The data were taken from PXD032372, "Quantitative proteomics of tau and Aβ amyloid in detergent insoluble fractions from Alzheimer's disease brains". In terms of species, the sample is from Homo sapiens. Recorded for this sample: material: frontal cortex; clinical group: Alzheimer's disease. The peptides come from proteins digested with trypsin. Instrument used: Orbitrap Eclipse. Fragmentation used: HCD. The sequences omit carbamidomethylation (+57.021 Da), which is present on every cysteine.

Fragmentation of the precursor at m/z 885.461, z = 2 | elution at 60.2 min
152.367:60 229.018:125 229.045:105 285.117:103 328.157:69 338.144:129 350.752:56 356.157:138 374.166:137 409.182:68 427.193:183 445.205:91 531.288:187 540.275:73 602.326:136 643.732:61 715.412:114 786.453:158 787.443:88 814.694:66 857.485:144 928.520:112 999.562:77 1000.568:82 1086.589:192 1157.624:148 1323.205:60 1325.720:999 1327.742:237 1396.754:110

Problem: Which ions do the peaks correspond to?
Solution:
y5: 531.288
y6 +A: 602.326
y7 +L: 715.412
y8 +A: 786.453
y9 +A: 857.485
y10 +A: 928.520
y11 +A: 999.562
y12 +S: 1086.589
y13 +A: 1157.624
y15 +PA: 1325.720
y16 +A: 1396.754
b5: 374.166
b6 +A: 445.205
b4-H2O: 285.117
b5-H2O: 356.157
b6-H2O: 427.193
y11 13C: 1000.568

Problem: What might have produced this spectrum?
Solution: SGASAAPAASAAAALAPSATR
Match confidence: 99%
Also possible: none